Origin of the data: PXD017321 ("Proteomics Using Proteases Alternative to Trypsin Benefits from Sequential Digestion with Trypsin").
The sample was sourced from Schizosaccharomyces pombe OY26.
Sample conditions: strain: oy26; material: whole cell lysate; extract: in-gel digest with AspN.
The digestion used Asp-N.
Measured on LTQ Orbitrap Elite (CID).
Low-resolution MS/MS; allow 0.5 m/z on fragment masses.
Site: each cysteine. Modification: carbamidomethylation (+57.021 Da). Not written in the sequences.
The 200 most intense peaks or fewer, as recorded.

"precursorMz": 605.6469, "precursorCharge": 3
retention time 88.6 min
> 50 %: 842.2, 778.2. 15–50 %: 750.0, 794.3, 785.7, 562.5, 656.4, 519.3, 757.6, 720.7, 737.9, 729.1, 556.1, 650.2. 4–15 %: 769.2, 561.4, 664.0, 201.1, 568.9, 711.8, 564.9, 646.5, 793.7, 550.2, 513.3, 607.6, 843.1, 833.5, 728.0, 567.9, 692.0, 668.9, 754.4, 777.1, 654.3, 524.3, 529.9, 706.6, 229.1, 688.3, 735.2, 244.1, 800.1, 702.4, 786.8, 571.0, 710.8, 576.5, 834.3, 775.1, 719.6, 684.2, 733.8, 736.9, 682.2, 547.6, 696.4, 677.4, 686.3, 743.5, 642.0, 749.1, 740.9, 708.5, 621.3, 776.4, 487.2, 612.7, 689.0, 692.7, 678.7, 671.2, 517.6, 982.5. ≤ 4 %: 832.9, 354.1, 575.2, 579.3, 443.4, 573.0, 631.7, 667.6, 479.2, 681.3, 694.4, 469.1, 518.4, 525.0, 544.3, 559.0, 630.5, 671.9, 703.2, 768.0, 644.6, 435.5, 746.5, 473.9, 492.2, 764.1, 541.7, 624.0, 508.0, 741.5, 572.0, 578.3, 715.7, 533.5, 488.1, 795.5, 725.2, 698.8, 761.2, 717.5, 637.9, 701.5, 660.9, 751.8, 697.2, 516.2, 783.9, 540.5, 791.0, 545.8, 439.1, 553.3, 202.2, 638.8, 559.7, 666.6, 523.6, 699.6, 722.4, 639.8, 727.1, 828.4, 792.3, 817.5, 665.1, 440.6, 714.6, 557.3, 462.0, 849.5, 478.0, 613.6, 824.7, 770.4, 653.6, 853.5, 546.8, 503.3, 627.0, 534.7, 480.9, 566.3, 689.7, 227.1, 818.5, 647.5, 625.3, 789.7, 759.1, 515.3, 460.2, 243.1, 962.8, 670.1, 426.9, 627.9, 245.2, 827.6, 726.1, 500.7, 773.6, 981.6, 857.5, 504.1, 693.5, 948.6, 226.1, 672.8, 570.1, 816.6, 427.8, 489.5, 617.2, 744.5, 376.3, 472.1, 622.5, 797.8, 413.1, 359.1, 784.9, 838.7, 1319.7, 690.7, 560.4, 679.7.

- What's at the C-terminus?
  Asparagine (N)

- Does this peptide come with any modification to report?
  No modifications to list.

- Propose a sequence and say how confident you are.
  DIIHKVFEKLSEDQN (99%)

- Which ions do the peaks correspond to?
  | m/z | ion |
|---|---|
| 842.2 | b14 2+ |
| 778.2 | b13 2+ |
| 794.3 | y13 2+ |
| 519.3 | b13 3+ |
| 720.7 | b12 2+ |
| 556.1 | b9 2+ |
| 769.2 | b13-H2O 2+ |
| 201.1 | a2 |
| 711.8 | b12-H2O 2+ or b12-NH3 2+ |
| 229.1 | b2 |
| 982.5 | b8 |
| 479.2 | b4 |
| 853.5 | b7 |